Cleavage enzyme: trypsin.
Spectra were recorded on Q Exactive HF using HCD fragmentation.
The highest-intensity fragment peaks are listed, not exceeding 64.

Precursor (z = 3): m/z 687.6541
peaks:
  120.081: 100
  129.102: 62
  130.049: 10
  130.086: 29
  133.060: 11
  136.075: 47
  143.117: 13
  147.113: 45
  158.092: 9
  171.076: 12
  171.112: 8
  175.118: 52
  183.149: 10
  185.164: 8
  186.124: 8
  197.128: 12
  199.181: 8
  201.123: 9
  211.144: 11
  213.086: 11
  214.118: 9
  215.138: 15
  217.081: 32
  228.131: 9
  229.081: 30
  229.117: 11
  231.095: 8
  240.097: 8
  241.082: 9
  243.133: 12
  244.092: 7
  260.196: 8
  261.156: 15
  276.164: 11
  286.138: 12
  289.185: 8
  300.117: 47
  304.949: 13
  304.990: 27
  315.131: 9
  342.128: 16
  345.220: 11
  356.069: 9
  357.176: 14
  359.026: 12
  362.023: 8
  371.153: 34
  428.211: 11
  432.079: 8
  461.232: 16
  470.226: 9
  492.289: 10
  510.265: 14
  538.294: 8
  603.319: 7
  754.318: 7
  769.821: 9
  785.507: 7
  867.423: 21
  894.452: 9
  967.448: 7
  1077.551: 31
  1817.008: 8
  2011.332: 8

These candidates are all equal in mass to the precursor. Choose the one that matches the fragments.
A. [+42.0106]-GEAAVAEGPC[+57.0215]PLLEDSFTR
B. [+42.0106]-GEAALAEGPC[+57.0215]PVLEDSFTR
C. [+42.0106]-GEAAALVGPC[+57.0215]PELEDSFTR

[+42.0106]-GEAAVAEGPC[+57.0215]PLLEDSFTR, option A.

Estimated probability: 0.99
Assignments: Imm-F (120.081), y1-NH3 (158.092), y1 (175.118), b2 (229.081), y2 (276.164), b3 (300.117), VAEG internal (357.176), b4 (371.153), b5 (470.226), y4 (510.265), y7 (867.423), y9 (1077.551)